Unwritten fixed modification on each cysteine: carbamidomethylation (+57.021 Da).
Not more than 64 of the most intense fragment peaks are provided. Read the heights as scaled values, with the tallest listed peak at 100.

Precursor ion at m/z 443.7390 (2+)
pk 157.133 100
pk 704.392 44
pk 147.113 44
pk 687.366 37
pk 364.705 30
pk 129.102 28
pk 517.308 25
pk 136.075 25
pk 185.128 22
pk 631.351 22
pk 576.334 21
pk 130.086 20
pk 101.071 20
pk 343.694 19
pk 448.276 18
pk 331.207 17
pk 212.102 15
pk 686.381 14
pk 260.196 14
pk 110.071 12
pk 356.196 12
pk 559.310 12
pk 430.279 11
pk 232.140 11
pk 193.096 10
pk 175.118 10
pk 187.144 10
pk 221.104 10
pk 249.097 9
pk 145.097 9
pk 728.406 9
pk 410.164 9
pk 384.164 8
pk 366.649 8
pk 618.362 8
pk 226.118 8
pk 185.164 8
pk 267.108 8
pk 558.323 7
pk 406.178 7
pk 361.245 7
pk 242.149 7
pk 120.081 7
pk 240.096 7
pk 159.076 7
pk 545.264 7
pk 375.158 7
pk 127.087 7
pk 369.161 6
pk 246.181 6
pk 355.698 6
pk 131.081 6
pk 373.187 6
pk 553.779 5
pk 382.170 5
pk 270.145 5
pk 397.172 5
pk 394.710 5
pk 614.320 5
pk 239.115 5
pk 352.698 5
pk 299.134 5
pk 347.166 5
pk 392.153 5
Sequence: TGPNSVVGR [very strong]
Modified residues: none
Chemical formula: C36H63N13O13
Cleavages seen: 7 of 8
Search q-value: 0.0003
Order not fixed by the main ion series: T1-G2
Annotated peaks: a2 131.081; b2 159.076; y1 175.118; y2 232.140; y3 331.207; y7-H2O++ 355.698; y7-NH3++ 356.196; y7++ 364.705; y4 430.279; y5 517.308; y6-NH3 614.320; y6 631.351; y7 728.406

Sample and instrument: Taxonomy: Arabidopsis thaliana. Digestion was done with trypsin. Tandem mass spectra were obtained on LTQ by means of HCD fragmentation.